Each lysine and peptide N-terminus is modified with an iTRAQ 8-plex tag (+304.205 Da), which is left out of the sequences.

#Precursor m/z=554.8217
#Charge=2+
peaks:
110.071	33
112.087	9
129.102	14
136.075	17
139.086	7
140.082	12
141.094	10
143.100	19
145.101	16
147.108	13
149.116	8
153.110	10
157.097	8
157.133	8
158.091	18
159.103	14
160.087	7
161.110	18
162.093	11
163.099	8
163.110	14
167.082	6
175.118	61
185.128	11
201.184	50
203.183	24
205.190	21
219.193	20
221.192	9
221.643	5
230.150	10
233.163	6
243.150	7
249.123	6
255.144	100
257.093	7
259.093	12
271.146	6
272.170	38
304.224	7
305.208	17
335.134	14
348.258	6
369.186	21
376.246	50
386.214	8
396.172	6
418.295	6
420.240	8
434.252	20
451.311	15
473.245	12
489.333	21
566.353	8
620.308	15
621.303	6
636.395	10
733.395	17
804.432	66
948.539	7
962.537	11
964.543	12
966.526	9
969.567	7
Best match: ALFSNPR
Posterior probability: 99%
Mods: only the fixed ones | Theoretical neutral mass: 1107.6343 Da | Error: -5.0 ppm | Matched intensity: 37% | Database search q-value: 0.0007 | Protein match: Precursor of protein violaxanthin deepoxidase-like protein (VDL1, B7G087) | Organism: Phaeodactylum tricornutum | Order not fixed by the main ion series: none
Peak labels: R-NH3 immonium = 112.087, y(1)-NH3+ = 158.091, y(1)+ = 175.118, y(2)-NH3+ = 255.144, y(2)+ = 272.170, a(1)+ = 348.258, y(3)-NH3+ = 369.186, b(1)+ = 376.246, y(3)+ = 386.214, y(4)+ = 473.245, b(2)+ = 489.333, y(5)+ = 620.308, b(3)+ = 636.395, y(6)+ = 733.395

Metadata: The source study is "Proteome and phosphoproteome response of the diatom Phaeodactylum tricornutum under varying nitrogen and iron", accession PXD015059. The sample originates from Phaeodactylum tricornutum. Sample details: material: cells. Digestion of the proteins employed trypsin. The mass spectrometer was LTQ Orbitrap Velos.